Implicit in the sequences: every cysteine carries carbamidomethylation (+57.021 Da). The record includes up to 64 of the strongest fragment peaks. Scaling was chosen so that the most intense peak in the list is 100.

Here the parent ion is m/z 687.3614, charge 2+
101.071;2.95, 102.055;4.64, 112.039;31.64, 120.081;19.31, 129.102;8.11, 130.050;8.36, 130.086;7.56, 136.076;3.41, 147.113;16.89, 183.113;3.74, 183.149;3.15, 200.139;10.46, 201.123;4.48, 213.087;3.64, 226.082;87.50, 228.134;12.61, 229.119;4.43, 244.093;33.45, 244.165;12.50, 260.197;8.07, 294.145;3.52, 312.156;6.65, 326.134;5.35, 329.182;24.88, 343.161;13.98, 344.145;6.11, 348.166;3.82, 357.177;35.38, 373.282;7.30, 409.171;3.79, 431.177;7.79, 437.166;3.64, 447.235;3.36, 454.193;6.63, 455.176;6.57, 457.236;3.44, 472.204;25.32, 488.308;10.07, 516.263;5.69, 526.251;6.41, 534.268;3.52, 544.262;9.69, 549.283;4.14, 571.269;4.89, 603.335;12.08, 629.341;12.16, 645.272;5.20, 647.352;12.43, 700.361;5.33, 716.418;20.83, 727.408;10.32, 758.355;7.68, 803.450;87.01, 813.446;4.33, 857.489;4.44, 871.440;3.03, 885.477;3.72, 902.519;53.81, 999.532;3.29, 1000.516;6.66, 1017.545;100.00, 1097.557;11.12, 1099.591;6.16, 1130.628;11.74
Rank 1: [Acetyl]-SNLDVSLDDLIK
Certainty: firm
Modified residues: acetylation on the N-terminus | Precursor error: -0.2 ppm | Share of listed intensity explained: 74% | Precursor neutral mass: 1372.708 Da | Residues whose order the peaks leave open: none
Annotation:
101.071;2.95 (?), 102.055;4.64 (a1), 112.039;31.64 (?), 120.081;19.31 (?), 129.102;8.11 (y1-H2O), 130.050;8.36 (b1), 130.086;7.56 (y1-NH3), 136.076;3.41 (?), 147.113;16.89 (y1), 183.113;3.74 (SL-H2O internal), 183.149;3.15 (?), 200.139;10.46 (NL-CO internal), 201.123;4.48 (SL internal), 213.087;3.64 (?), 226.082;87.50 (b2-H2O), 228.134;12.61 (NL internal), 229.119;4.43 (LD internal), 244.093;33.45 (b2), 244.165;12.50 (?), 260.197;8.07 (y2), 294.145;3.52 (?), 312.156;6.65 (?), 326.134;5.35 (?), 329.182;24.88 (a3), 343.161;13.98 (NLD internal), 344.145;6.11 (LDD internal), 348.166;3.82 (?), 357.177;35.38 (b3), 373.282;7.30 (y3), 409.171;3.79 (?), 431.177;7.79 (SLDD internal), 437.166;3.64 (?), 447.235;3.36 (?), 454.193;6.63 (b4-H2O), 455.176;6.57 (b4-NH3), 457.236;3.44 (?), 472.204;25.32 (b4), 488.308;10.07 (y4), 516.263;5.69 (?), 526.251;6.41 (?), 534.268;3.52 (?), 544.262;9.69 (?), 549.283;4.14 (?), 571.269;4.89 (b5), 603.335;12.08 (y5), 629.341;12.16 (?), 645.272;5.20 (?), 647.352;12.43 (?), 700.361;5.33 (?), 716.418;20.83 (y6), 727.408;10.32 (?), 758.355;7.68 (?), 803.450;87.01 (y7), 813.446;4.33 (?), 857.489;4.44 (?), 871.440;3.03 (?), 885.477;3.72 (?), 902.519;53.81 (y8), 999.532;3.29 (y9-H2O), 1000.516;6.66 (y9-NH3), 1017.545;100.00 (y9), 1097.557;11.12 (?), 1099.591;6.16 (?), 1130.628;11.74 (y10)

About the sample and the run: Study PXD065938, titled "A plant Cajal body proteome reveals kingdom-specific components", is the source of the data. Organism: Nicotiana benthamiana. Recorded for this sample: material: leaf nuclear fractions and isolated Cajal bodies; extract: fluorescence-activated sorted nuclei and particles, crosslink reversed; method: label-free, Orbitrap Exploris 480, top20 HCD; pooled peak list. The protease here was trypsin. Fragment peaks have been charge-reduced to 1+ wherever their charge could be determined.